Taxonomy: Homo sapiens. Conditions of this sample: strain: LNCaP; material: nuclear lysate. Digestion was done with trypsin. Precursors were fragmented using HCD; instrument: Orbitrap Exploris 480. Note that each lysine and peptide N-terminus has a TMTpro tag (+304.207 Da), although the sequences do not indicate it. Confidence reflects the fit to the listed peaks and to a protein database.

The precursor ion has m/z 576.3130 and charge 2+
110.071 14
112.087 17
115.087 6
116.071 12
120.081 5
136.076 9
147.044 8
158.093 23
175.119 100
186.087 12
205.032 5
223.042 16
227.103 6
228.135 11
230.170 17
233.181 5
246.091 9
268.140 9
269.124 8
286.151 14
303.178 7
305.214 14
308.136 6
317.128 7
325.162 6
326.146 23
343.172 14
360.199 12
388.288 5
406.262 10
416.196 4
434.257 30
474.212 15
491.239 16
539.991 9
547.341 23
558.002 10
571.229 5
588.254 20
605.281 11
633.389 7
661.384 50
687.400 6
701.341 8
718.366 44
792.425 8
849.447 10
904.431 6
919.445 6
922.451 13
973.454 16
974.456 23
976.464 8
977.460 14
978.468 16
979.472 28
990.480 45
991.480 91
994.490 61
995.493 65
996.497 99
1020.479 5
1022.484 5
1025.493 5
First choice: ELNMGQR 0.99
Precursor mass error: +2.2 ppm
Share of listed intensity explained: 39%
Protein match: Medium-chain specific acyl-CoA dehydrogenase, mitochondrial (ACADM, P11310)
Residues: 237-243
Taxon: Homo sapiens
Measured neutral mass: 1150.611 Da
Residues whose order the peaks leave open: none
Fragment annotation:
m/z 175.119: y1
m/z 303.178: y2
m/z 360.199: y3
m/z 491.239: y4
m/z 605.281: y5
m/z 718.366: y6
m/z 434.257: b1
m/z 547.341: b2
m/z 661.384: b3
m/z 792.425: b4
m/z 849.447: b5
m/z 158.093: y1-NH3
m/z 286.151: y2-NH3
m/z 343.172: y3-NH3
m/z 474.212: y4-NH3
m/z 588.254: y5-NH3
m/z 701.341: y6-NH3
m/z 406.262: a1
m/z 633.389: a3
m/z 317.128: internal MGQ
m/z 416.196: internal LNMG
m/z 112.087: immonium R-NH3
m/z 305.214: tag ion